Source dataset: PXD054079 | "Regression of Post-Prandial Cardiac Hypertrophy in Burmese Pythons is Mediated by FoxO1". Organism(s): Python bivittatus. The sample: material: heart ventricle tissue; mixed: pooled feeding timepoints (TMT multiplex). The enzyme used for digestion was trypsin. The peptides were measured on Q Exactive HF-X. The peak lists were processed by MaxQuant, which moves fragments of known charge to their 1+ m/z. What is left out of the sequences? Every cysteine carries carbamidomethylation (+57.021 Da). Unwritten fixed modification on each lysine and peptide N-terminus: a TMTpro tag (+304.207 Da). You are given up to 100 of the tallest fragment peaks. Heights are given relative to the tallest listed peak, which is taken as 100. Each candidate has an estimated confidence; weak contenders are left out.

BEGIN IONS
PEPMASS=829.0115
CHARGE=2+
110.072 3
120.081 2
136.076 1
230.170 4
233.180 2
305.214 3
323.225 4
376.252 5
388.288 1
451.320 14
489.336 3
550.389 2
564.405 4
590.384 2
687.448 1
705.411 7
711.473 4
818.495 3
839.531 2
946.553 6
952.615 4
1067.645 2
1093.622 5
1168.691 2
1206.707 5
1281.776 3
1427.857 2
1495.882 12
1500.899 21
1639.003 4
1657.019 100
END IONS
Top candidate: ALTDLQFIK
Probability correct: 0.99
PTMs: only the fixed ones
Chemical formula: C65[13C]14H131N13[15N]4O20
Monoisotopic mass: 1656.0107 Da
Precursor error: -1.4 ppm
Share of listed intensity explained: 76%
Bonds covered: 8 of 8
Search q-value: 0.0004
Protein match: Metal transporter (CNNM3, A0A9F5N0F7)
Organism: Python bivittatus
Order taken from the database: none
Ions assigned: [(120.081, "imm F"), (305.214, "cleaved tag"), (376.252, "b1"), (451.320, "y1"), (489.336, "b2"), (564.405, "y2"), (590.384, "b3"), (705.411, "b4"), (711.473, "y3"), (818.495, "b5"), (839.531, "y4"), (946.553, "b6"), (952.615, "y5"), (1067.645, "y6"), (1093.622, "b7"), (1168.691, "y7"), (1206.707, "b8"), (1281.776, "y8"), (1657.019, "precursor")]